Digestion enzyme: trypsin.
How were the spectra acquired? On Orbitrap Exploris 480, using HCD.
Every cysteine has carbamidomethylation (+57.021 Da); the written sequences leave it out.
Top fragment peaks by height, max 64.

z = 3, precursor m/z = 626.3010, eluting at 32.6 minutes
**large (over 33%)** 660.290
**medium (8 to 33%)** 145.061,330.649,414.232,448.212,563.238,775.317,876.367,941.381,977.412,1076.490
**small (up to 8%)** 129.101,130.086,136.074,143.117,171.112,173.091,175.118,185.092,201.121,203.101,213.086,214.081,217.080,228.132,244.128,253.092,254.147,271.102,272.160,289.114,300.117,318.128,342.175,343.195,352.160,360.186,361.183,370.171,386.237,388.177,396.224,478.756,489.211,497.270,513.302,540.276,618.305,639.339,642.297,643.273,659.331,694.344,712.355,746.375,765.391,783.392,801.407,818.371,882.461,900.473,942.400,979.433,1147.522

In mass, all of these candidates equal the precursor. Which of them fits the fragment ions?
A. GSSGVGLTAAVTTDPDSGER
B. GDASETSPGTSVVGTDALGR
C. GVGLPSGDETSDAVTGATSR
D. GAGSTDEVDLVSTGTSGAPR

A; GSSGVGLTAAVTTDPDSGER. Matched b and y fragment ions: 18 for A, 1 for B, 1 for C and 2 for D.

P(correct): 0.99
Annotation:
m/z 660.290: y6
m/z 330.649: y6++
m/z 977.412: y9
m/z 448.212: y4
m/z 775.317: y7
m/z 876.367: y8
m/z 563.238: y5
m/z 145.061: b2
m/z 1076.490: y10
m/z 783.392: b10-H2O
m/z 801.407: b10
m/z 370.171: b5-H2O
m/z 175.118: y1
m/z 214.081: b3-H2O
m/z 185.092: internal DP-CO
m/z 244.128: internal SGV
m/z 360.186: a5
m/z 318.128: internal TTD
m/z 300.117: internal PDS
m/z 271.102: b4-H2O
m/z 388.177: b5
m/z 343.195: internal GLTA
m/z 289.114: b4
m/z 203.101: internal TT
m/z 540.276: b7-H2O
m/z 171.112: internal GL
m/z 1147.522: y11
m/z 217.080: internal TD
m/z 272.160: internal GLT
m/z 143.117: internal GL-CO
m/z 201.121: internal VT
m/z 361.183: y3
m/z 254.147: internal GLT-H2O
m/z 882.461: b11-H2O
m/z 712.355: b9-H2O
m/z 213.086: internal DP
m/z 173.091: internal TA
m/z 489.211: y9++
m/z 659.331: b8
m/z 900.473: b11
m/z 643.273: y6-NH3